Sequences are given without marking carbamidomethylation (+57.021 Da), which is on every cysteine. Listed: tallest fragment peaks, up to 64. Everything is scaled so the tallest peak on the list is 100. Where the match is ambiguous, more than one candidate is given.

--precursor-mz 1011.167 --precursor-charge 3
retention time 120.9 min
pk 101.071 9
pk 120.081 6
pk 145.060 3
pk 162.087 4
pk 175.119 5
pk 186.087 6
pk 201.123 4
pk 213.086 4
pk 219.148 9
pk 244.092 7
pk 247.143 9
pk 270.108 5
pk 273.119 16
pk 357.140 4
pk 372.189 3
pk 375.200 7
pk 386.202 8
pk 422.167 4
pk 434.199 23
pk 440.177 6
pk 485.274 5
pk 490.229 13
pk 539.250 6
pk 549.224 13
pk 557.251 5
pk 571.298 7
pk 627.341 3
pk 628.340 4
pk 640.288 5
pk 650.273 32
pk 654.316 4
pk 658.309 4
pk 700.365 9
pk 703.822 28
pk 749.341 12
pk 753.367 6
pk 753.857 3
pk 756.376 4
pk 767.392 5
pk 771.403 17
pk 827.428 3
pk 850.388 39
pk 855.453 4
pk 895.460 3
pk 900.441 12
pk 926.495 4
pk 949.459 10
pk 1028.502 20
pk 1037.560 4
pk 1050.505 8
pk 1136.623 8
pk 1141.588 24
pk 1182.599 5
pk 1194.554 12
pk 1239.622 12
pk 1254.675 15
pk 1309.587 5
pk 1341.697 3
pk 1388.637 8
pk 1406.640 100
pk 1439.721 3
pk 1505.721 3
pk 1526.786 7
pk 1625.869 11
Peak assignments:
ion	m/z
y1	175.119
y4	434.199
y5	549.224
y6	650.273
y7	749.341
y8	850.388
y9	949.459
y10	1050.505
y12	1194.554
y13	1309.587
y14	1406.640
y14^2	703.822
y15	1505.721
b2	247.143
b3	375.200
b4	490.229
b6	700.365
b7	771.403
b8	900.441
b9	1028.502
b10	1141.588
b11	1254.675
b12	1341.697
b14	1526.786
b15	1625.869
y2-NH3	273.119
y14-H2O	1388.637
a2	219.148
int(SG)	145.060
int(GQ)	186.087
int(LS)	201.123
int(DP)	213.086
int(QD)	244.092
int(PDG)	270.108
int(PDGS)	357.140
int(SGQV)	372.189
int(LSGQ)	386.202
int(PDGSTV)	557.251
imm(Q)	101.071
imm(F)	120.081
Candidate sequences:
1. FVQDPLAEQILSGQVPDGSTVTVTN(+0.98)GSDR, probability 99%
Modified residues: deamidation on N25 | Share of listed intensity explained: 82% | Order not shown by the fragments: F1-V2, P5-L6, G13-Q14, G18-S19, G26-D28

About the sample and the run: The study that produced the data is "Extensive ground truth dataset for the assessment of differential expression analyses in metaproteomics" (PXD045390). Enzyme: trypsin. Instrument: Orbitrap Exploris 480 (fragmentation by HCD).